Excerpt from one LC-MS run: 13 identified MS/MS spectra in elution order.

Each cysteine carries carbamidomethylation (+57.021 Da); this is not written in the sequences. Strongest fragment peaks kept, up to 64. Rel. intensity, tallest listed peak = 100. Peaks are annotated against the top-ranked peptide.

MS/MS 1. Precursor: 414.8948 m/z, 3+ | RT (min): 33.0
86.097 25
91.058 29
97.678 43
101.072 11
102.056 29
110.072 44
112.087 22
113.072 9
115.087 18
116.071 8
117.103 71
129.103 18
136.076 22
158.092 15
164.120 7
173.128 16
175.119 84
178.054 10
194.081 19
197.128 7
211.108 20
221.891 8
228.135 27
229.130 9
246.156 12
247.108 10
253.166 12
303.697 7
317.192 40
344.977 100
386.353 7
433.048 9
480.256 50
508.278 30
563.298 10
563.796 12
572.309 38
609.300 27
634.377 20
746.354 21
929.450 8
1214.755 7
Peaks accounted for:
175.119,y1 +R
246.156,y2 +A
317.192,y3 +A
480.256,y4 +Y
609.300,y5 +E
746.354,y6 +H
508.278,y8²⁺ +LR
572.309,y9²⁺ +Q
228.135,b2 +VQ
634.377,b5 +LRH
158.092,y1-NH3
229.130,y2-NH3
563.298,y9-H2O²⁺
563.796,y9-NH3²⁺
211.108,b2-NH3
86.097,Imm-L/I
101.072,Imm-Q
102.056,Imm-E
110.072,Imm-H
112.087,Imm-R-NH3
136.076,Imm-Y
Call: VQLRHEYAAR
Confidence: high

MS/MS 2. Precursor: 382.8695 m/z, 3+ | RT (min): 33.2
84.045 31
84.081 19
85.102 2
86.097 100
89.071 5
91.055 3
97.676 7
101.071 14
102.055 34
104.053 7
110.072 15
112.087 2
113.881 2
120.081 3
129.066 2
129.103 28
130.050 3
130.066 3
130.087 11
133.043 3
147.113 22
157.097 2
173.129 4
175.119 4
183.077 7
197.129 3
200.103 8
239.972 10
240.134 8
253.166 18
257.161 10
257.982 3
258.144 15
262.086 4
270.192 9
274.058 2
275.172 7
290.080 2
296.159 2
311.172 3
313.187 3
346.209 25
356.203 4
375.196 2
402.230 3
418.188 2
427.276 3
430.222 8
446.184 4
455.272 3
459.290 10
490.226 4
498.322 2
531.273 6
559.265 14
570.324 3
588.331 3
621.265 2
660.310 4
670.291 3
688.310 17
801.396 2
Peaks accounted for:
147.113,y1 +K
275.172,y2 +Q
346.209,y3 +A
459.290,y4 +L
588.331,y5 +E
270.192,b2 +LR
430.222,b3 +C
559.265,b4 +E
688.310,b5 +E
801.396,b6 +L
129.103,y1-H2O
130.087,y1-NH3
257.161,y2-H2O
258.144,y2-NH3
570.324,y5-H2O
253.166,b2-NH3
670.291,b5-H2O
402.230,a3
531.273,a4
660.310,a5
200.103,int AQ
262.086,int CE-CO
290.080,int CE
313.187,int LAQ
446.184,int RCE
84.045,Imm-E-H2O
84.081,Imm-K-NH3
86.097,Imm-L/I
101.071,Imm-Q
102.055,Imm-E
112.087,Imm-R-NH3
133.043,Imm-C(cam)
Call: LRCEELAQK
Confidence: high

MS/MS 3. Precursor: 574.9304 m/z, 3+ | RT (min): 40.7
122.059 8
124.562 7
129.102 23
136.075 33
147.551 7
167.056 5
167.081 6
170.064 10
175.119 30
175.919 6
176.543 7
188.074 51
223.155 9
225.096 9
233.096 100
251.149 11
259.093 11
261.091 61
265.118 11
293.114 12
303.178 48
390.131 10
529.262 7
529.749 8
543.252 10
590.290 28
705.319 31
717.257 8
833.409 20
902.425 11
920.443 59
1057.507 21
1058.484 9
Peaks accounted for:
175.119,y1 +R
303.178,y2 +Q
590.290,y5 +SAE
705.319,y6 +D
833.409,y7 +K
920.443,y8 +S
1057.507,y9 +H
529.262,y9²⁺
261.091,b2 +ME
390.131,b3 +E
902.425,y8-H2O
233.096,a2
223.155,int LH-CO
251.149,int LH
259.093,int EE
265.118,int EY-CO
293.114,int EY
136.075,Imm-Y
Call: MEEYLHSKDSAEQR
Confidence: high

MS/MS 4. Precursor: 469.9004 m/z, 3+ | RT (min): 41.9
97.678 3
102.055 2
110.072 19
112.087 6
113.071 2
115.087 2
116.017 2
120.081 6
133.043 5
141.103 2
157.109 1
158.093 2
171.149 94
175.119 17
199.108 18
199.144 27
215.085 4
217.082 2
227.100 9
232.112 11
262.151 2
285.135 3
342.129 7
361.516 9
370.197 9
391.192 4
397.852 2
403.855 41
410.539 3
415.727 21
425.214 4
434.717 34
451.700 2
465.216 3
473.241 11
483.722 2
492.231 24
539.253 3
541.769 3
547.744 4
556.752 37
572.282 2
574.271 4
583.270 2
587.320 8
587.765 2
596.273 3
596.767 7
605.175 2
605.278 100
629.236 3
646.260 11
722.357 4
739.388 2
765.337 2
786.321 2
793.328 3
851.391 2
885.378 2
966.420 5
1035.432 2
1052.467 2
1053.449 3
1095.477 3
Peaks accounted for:
175.119,y1 +R
262.151,y2 +S
425.214,y3 +Y
739.388,y6 +GTR
370.197,y6²⁺
434.717,y7²⁺ +E
492.231,y8²⁺ +D
556.752,y9²⁺ +E
605.278,y10²⁺ +P
403.855,y10³⁺
199.144,b2 +VV
157.109,y1-H2O
158.093,y1-NH3
722.357,y6-NH3
966.420,y8-NH3
1095.477,y9-NH3
547.744,y9-H2O²⁺
596.273,y10-H2O²⁺
596.767,y10-NH3²⁺
171.149,a2
342.129,int PED
102.055,Imm-E
112.087,Imm-R-NH3
Call: VVPEDEGTRYSR
Confidence: high

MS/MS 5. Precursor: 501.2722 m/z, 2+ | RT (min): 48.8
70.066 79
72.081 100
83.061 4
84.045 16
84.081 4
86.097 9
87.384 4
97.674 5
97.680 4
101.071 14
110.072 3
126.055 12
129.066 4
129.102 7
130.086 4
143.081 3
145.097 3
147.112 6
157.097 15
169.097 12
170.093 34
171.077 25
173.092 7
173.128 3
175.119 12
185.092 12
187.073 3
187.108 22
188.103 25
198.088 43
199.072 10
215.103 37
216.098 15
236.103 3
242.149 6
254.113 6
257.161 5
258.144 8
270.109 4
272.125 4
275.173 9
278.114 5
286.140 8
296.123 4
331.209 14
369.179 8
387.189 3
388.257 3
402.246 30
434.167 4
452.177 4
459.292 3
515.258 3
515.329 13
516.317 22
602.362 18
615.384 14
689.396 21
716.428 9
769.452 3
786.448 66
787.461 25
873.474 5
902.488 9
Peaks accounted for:
175.119,y1 +R
331.209,y3 +GV
402.246,y4 +A
515.329,y5 +L
602.362,y6 +S
689.396,y7 +S
786.448,y8 +P
873.474,y9 +S
216.098,b2 +QS
257.161,y2-NH3
198.088,b2-H2O
199.072,b2-NH3
296.123,b3-NH3
101.071,a1
188.103,a2
129.066,int AG
129.102,int GV-CO
157.097,int GV
185.092,int SP
242.149,int LAG
254.113,int SPS-H2O
272.125,int SPS
70.066,Imm-P
72.081,Imm-V
84.045,Imm-Q-NH3
86.097,Imm-L/I
Call: QSPSSLAGVR
Confidence: high
Further peaks fit a co-eluting peptide: VDATVGAIQK (2+, m/z 501.29): y1 147.112, b2 215.103, y2 275.173, b3 286.140, b4 387.189, y3 388.257, y4 459.292, y5 516.317, y6 615.384, y7 716.428

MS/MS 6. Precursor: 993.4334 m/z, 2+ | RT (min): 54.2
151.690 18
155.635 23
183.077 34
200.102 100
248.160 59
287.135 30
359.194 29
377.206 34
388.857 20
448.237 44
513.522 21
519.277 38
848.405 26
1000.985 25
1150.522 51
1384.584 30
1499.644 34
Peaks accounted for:
248.160,y2 +TK
377.206,y3 +E
448.237,y4 +A
519.277,y5 +A
848.405,y8 +EEA
1150.522,y11 +STN
1384.584,y13 +SM[Oxidation]
1499.644,y14 +D
200.102,b2 +AQ
287.135,b3 +S
359.194,y3-H2O
183.077,b2-NH3
Call: AQSSLDSM[Oxidation]STNEEAAAETK
Confidence: high

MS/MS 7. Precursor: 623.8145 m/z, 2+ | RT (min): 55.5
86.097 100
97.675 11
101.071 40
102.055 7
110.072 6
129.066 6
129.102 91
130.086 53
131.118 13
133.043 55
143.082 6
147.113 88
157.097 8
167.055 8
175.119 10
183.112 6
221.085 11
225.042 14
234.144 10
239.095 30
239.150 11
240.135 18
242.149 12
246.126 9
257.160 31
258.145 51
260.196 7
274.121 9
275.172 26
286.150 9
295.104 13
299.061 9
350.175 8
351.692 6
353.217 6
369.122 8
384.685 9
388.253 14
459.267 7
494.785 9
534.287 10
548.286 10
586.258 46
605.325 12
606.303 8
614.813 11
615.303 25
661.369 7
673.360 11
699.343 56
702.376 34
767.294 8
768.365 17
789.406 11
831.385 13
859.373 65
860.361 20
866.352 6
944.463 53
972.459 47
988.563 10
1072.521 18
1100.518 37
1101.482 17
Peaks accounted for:
147.113,y1 +K
275.172,y2 +Q
388.253,y3 +L
548.286,y4 +C
661.369,y5 +L
286.150,b2 +[Acetyl]-SR
586.258,b5 +NGE
699.343,b6 +L
350.175,b6²⁺
859.373,b7 +C
972.459,b8 +L
1100.518,b9 +Q
129.102,y1-H2O
130.086,y1-NH3
257.160,y2-H2O
258.145,y2-NH3
102.055,a1
944.463,a8
1072.521,a9
614.813,prec-H2O²⁺
615.303,prec-NH3²⁺
242.149,int LQ
246.126,int LC-CO
274.121,int LC
86.097,Imm-L/I
101.071,Imm-Q
133.043,Imm-C(cam)
Call: [Acetyl]-SRNGELCLQK
Confidence: high

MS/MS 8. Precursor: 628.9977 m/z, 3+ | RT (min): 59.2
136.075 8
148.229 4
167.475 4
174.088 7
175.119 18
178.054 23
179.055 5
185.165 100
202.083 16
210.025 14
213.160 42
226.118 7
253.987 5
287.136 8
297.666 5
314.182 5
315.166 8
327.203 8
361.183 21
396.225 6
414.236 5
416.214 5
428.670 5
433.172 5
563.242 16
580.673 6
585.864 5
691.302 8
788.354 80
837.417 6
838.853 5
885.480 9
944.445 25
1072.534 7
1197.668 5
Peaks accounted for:
175.119,y1 +R
361.183,y3 +GE
563.242,y5 +SD
691.302,y6 +Q
788.354,y7 +P
944.445,y9 +GV
1072.534,y10 +K
213.160,b2 +LV
327.203,b3 +N
414.236,b4 +S
287.136,y2-NH3
396.225,b4-H2O
185.165,a2
174.088,int NS-CO
202.083,int NS
226.118,int PQ
314.182,int GQK
315.166,int NSL
416.214,int NSLT
Call: LVNSLTGQKGVPQSDGER
Confidence: high

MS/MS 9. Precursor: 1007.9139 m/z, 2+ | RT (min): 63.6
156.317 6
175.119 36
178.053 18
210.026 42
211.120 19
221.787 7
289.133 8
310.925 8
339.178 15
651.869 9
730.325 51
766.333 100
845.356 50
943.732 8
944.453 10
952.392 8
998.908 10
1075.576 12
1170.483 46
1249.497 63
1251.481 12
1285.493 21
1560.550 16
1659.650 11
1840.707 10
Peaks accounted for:
175.119,y1 +R
766.333,y7
952.392,y9 +AD
1170.483,y11 +MS
1285.493,y12 +D
1560.550,y14 +CD
1659.650,y15 +V
730.325,b6
845.356,b7 +D
1249.497,b11
1840.707,b17
289.133,y2-NH3
211.120,b2-NH3
339.178,b3-NH3
998.908,prec-H2O²⁺
Call: ARQVCDDMSADGATCAMR
Confidence: fairly high

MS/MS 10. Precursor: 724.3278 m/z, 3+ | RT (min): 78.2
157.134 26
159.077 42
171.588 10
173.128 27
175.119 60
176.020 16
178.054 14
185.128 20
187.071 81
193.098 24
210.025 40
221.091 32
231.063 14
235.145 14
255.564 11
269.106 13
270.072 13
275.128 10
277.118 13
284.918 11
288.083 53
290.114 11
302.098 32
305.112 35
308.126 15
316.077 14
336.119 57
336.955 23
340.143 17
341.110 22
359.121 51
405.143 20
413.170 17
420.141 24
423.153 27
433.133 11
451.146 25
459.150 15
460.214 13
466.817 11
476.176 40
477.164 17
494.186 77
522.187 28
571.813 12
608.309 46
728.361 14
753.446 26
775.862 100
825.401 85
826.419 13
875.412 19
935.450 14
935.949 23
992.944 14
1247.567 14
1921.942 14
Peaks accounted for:
175.119,y1 +R
608.309,y9²⁺
775.862,y12²⁺ +GYD
825.401,y13²⁺ +V
935.450,y15²⁺ +GY
992.944,y16²⁺ +D
187.071,b2 +AD
302.098,b3 +D
359.121,b4 +G
522.187,b5 +Y
728.361,y5-NH3
341.110,b4-H2O
159.077,a2
494.186,a5
288.083,int DDG
336.119,int DGY
423.153,int GYDS
451.146,int DDGY
935.949,y15²⁺+i
Call: ADDGYVGYDSVHFHRYNR
Confidence: fairly high

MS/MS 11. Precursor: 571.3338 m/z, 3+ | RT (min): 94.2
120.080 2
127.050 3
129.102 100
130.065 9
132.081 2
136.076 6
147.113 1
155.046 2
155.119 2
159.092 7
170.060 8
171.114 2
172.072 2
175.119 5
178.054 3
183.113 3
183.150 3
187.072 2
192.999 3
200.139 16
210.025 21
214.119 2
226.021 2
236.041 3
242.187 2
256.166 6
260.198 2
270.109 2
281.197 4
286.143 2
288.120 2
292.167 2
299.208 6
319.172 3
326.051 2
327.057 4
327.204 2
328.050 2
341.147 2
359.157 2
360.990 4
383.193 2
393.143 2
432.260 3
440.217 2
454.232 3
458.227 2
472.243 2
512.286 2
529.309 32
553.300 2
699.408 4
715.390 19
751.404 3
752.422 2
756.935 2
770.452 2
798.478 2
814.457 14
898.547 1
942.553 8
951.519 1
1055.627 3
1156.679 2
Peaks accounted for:
175.119,y1 +R
319.172,y3 +GS
432.260,y4 +L
529.309,y5 +P
715.390,y6 +W
814.457,y7 +V
942.553,y8 +K
1055.627,y9 +L
1156.679,y10 +T
756.935,y14²⁺
200.139,b2 +AK
299.208,b3 +V
512.286,y5-NH3
183.113,b2-NH3
281.197,b3-H2O
270.109,int DAT-H2O
288.120,int DAT
359.157,int ADAT
159.092,Imm-W
Call: AKVADATLKVWPLGSR
Confidence: high

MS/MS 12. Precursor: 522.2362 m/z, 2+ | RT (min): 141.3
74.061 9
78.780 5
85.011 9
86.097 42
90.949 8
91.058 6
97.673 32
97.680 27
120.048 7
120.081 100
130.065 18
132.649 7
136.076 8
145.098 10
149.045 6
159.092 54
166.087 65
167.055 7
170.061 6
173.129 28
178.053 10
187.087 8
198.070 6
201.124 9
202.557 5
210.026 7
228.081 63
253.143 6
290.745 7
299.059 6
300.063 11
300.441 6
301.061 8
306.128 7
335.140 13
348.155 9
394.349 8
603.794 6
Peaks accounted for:
166.087,y1 +F
201.124,b2 +SL
348.155,b3 +M[Oxidation]
173.129,a2
74.061,Imm-T
86.097,Imm-L/I
120.081,Imm-F
159.092,Imm-W
Call: SLM[Oxidation]WGTWF
Confidence: fairly high

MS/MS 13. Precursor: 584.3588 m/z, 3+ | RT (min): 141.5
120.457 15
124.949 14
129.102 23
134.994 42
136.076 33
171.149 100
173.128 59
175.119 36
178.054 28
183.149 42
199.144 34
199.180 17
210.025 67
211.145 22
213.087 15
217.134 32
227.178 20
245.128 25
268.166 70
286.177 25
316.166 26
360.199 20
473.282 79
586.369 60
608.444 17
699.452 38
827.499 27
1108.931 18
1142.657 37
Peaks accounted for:
175.119,y1 +R
360.199,y3 +AN
473.282,y4 +L
586.369,y5 +L
699.452,y6 +L
827.499,y7 +Q
1142.657,y10 +PFA
199.144,b2 +VV
286.177,b3 +S
268.166,b3-H2O
171.149,a2
183.149,int LP-CO
199.180,int LL-CO
211.145,int LP
217.134,int PF-CO
227.178,int LL
245.128,int PF
316.166,int PFA
Call: VVSLPLPFAQLLLANR
Confidence: high

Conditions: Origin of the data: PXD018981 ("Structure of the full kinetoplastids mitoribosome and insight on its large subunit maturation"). Species in the dataset: Leishmania tarentolae and Trypanosoma cruzi cruzi. Digestion was done with trypsin. Mass spectrometer: Q Exactive. Fragmentation method: HCD.